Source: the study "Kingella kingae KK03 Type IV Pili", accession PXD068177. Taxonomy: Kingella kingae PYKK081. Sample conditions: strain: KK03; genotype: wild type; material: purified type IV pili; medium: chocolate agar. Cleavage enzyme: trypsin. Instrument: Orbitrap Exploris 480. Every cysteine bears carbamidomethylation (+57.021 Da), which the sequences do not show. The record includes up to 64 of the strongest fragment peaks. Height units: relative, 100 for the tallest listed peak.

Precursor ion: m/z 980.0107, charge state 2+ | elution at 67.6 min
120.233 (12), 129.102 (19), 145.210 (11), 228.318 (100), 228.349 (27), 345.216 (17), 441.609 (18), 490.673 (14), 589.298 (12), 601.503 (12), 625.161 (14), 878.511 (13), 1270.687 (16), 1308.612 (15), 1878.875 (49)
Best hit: QTGTITSAQLQQLAQENK - 60%
Observed mass: 1958.007 Da
Ions assigned:
- 129.10: y1-H2O
- 589.30: y5
- 1270.69: y11